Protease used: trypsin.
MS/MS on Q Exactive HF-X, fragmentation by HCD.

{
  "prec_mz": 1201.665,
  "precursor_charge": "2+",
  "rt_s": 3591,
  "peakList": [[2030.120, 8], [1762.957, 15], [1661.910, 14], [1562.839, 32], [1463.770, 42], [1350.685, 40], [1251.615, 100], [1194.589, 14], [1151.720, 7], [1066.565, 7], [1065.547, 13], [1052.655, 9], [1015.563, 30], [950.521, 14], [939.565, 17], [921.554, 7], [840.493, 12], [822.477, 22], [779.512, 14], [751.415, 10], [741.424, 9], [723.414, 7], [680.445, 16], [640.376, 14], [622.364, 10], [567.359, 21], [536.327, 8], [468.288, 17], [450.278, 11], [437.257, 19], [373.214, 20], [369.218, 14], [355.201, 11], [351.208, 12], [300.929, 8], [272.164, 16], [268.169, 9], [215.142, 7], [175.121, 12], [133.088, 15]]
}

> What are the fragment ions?
y1 +R 175.121, y3 +YV 437.257, y4 +V 536.327, y6 +SQ 751.415, y8 +QA 950.521, y9 +D 1065.547, y10 +E 1194.589, y11 +G 1251.615, y12 +V 1350.685, y13 +L 1463.770, y14 +V 1562.839, y15 +V 1661.910, y16 +T 1762.957, y19 +PGL 2030.120, y19²⁺ 1015.563, b3 +TGI 272.164, b4 +T 373.214, b7 +PGL 640.376, b8 +T 741.424, b9 +V 840.493, b10 +V 939.565, b11 +L 1052.655, b12 +V 1151.720, b4-H2O 355.201, b7-H2O 622.364, b8-H2O 723.414, b9-H2O 822.477, b10-H2O 921.554, int IT 215.142, int PGL 268.169, int GITP 369.218, int PGLTV 468.288, int PGLTVV 567.359

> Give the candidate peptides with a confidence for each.
TGITPGLTVVLVGEDQASQVYVR [0.99]